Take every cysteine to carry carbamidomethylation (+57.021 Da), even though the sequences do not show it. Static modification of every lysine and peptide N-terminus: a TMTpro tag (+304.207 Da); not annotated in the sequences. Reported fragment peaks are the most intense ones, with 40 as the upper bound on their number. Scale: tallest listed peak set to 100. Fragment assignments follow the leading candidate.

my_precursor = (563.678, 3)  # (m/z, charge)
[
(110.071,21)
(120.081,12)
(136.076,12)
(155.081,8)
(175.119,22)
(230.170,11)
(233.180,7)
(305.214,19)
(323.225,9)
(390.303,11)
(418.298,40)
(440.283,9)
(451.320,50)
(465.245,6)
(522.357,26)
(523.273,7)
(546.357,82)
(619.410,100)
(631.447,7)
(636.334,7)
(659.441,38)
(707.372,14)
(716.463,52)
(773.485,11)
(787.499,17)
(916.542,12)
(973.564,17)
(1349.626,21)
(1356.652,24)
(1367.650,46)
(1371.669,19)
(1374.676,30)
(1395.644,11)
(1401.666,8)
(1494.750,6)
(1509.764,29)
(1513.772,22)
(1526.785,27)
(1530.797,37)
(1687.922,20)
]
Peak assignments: 451.320 is y1 +K; 522.357 is y2 +A; 619.410 is y3 +P; 716.463 is y4 +P; 773.485 is y5 +G; 418.298 is b1 +I; 546.357 is b2 +Q; 659.441 is b3 +L; 787.499 is b4 +Q; 916.542 is b5 +E; 973.564 is b6 +G; 390.303 is a1; 631.447 is a3; 155.081 is int. GP; 305.214 is intact tag
Top candidate: IQLQEGPPAK (0.99)
Modified residues: only the fixed ones | Bonds covered: 9 of 9 | Protein match: Oxysterol-binding protein (Osbpl6, D4A0F3) | Protein positions: 326-335 | Taxon: Rattus norvegicus | Measured neutral mass: 1688.012 Da | Order not shown by the fragments: none

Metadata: The sample analysed here came from Rattus norvegicus. Conditions of this sample: material: hippocampus; time: aged (70 weeks old at start); tmt mix: ethanol gavage and water gavage rats; fraction: 7. The proteins were cleaved with trypsin. Instrument: Q Exactive HF.